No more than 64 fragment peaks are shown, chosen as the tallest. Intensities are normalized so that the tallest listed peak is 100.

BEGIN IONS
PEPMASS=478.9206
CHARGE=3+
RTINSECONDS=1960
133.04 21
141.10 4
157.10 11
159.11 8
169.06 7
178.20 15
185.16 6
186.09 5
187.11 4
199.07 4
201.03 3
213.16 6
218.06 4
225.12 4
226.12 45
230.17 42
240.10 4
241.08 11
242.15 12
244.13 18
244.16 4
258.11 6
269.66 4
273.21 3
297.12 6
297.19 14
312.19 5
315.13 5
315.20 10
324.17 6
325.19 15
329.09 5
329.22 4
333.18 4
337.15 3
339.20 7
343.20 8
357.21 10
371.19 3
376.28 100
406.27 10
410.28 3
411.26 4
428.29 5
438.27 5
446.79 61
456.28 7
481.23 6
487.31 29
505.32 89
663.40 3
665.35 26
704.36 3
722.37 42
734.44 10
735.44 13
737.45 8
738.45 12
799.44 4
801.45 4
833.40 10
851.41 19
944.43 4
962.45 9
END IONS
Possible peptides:
#1 VGSVLQEGC(+57.02)EK(+229.16) (confidence 99%)
Mods: carbamidomethylation on C9 and a TMT 6/10/11-plex tag on K11; Chemical formula: C57[13C]4H104N15[15N]O21S; Precursor error: +0.9 ppm; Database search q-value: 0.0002; From protein: Succinate dehydrogenase [ubiquinone] flavoprotein subunit, mitochondrial (Sdha, Q8K2B3); Residues: 528-538; Taxon: Mus musculus
Annotation:
| m/z | ion |
|---|---|
| 376.28 | y1 |
| 505.32 | y2 |
| 226.12 | b3-H2O |
| 722.37 | y4 |
| 230.17 | cleaved tag |
| 487.31 | y2-H2O |
| 665.35 | y3 |
| 133.04 | imm C(cam) |
| 851.41 | y5 |
| 244.13 | b3 |
| 325.19 | b4-H2O |
| 242.15 | int LQ |
| 157.10 | b2 |
| 315.20 | a4 |
| 357.21 | int GSVL |
| 833.40 | y5-H2O |
| 962.45 | y6-NH3 |
| 159.11 | int SV-CO |
| 343.20 | b4 |
| 456.28 | b5 |
| 258.11 | int QE |
| 185.16 | int VL-CO |
| 213.16 | int VL |
| 481.23 | y6-H2O^2+ |
| 297.12 | int QEG-H2O |
| 324.17 | y3-H2O^2+ |
| 315.13 | int QEG |
| 438.27 | b5-H2O |
| 428.29 | a5 |
| 244.16 | y2-H2O^2+ |
| 240.10 | int QE-H2O |
| 218.06 | int GC(+57.02) |
| 187.11 | int SV |
| 333.18 | y3^2+ |
| 704.36 | y4-H2O |
| 371.19 | int LQE |

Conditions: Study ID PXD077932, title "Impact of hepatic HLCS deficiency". Source organism: Mus musculus. Conditions of this sample: run type: fraction series; material: liver; genotype: Hlcs floxed; time: 24 h fasted; tmt mix: eGFP-injected control and iCre-injected Hlcs liver knockout; fraction: 10. Digest: trypsin. Note that the data were acquired on Orbitrap Fusion Lumos with HCD fragmentation.